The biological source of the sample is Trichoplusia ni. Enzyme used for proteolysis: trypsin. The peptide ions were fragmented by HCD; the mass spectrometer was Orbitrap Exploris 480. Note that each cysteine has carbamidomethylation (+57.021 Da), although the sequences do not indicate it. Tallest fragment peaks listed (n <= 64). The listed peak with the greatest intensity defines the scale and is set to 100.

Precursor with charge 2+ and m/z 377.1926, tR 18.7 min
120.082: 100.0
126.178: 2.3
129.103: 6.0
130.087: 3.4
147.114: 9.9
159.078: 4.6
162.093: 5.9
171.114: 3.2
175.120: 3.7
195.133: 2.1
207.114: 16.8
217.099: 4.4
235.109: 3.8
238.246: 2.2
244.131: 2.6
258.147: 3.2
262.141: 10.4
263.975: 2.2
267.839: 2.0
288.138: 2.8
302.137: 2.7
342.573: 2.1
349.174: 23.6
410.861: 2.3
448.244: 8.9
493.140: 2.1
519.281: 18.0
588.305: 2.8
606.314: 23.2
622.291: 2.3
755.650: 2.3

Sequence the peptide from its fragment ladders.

The 2+ precursor at m/z 377.1926 corresponds to a neutral mass of 752.371 Da.

y ladder (C-terminus first), start = water + proton (19.018):
y1 147.114: +128.096 = K
y2 262.141: +115.027 = D
y3 349.174: +87.033 = S
y4 448.244: +99.070 = V
y5 519.281: +71.037 = A
y6 606.314: +87.033 = S
Step from the final y ion to the whole peptide (MH+): 147.06 = F

Assigned peptide FSAVSDK, theoretical mass 752.370 Da.

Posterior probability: 99%
Peak identities:
m/z 120.08: immonium F
m/z 349.17: y3
m/z 606.31: y6
m/z 519.28: y5
m/z 207.11: a2
m/z 262.14: y2
m/z 147.11: y1
m/z 448.24: y4
m/z 129.10: y1-H2O
m/z 159.08: internal SA
m/z 217.10: b2-H2O
m/z 235.11: b2
m/z 130.09: y1-NH3
m/z 258.15: internal SAV
m/z 171.11: internal AV
m/z 288.14: b3-H2O
m/z 588.31: y6-H2O
m/z 302.14: internal VSD
m/z 244.13: y2-H2O